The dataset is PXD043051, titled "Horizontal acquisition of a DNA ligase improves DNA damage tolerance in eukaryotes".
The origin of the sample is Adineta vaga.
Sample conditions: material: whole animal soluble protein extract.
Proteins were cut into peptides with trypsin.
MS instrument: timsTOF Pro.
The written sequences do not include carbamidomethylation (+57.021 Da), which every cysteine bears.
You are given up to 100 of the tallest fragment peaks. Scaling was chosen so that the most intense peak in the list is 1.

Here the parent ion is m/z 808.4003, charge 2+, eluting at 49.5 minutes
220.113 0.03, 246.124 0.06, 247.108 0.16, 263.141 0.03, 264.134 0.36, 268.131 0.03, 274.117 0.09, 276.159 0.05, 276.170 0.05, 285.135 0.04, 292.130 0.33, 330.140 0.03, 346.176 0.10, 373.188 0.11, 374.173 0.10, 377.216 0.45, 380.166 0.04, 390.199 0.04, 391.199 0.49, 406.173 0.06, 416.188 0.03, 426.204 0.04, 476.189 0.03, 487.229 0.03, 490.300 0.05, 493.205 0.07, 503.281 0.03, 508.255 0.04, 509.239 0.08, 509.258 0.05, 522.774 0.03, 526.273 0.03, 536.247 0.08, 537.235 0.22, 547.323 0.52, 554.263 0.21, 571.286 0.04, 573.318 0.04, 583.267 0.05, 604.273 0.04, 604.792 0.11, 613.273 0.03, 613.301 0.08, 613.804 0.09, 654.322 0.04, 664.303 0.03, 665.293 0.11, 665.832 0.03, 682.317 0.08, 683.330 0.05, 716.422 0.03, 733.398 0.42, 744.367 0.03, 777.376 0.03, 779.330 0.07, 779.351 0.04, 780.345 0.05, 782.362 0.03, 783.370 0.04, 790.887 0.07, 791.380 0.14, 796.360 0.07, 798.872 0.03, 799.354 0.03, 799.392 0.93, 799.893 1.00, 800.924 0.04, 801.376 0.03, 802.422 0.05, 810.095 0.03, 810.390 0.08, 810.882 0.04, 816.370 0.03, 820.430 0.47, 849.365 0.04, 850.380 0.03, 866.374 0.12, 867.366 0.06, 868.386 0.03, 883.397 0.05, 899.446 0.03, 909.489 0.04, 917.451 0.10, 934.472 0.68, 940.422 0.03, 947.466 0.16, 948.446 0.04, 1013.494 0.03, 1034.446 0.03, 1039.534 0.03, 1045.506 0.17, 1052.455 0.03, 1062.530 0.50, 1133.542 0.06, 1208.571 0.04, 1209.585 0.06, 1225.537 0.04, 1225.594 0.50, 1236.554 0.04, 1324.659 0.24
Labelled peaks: 276.170 = y2, 377.216 = y3, 490.300 = y4, 547.323 = y5, 733.398 = y6, 820.430 = y7, 934.472 = y8, 1062.530 = y9, 1225.594 = y10, 613.301 = y10^2, 1324.659 = y11, 744.367 = y12^2, 292.130 = b2, 391.199 = b3, 554.263 = b4, 682.317 = b5, 796.360 = b6, 883.397 = b7, 802.422 = y7-18, 917.451 = y8-17, 1045.506 = y9-17, 522.774 = y9-18^2, 1208.571 = y10-17, 604.792 = y10-17^2, 654.322 = y11-17^2, 274.117 = b2-18, 373.188 = b3-18, 374.173 = b3-17, 536.247 = b4-18, 537.235 = b4-17, 664.303 = b5-18, 665.293 = b5-17, 779.330 = b6-17, 866.374 = b7-17, 1052.455 = b8-17, 264.134 = a2, 799.392 = p-18^2, 799.893 = p-17^2, 263.141 = int(YV), 330.140 = int(QNS), 406.173 = int(YQN), 426.204 = int(YVY), 493.205 = int(YQNS), 613.804 = y10^2 M+1
Top candidate: QYVYQNSWGLTTR
Confidence in the match: 0.50
Alternative assignments: QYVYQNSWGITTR (0.50)
I/L variants: identical fragment masses.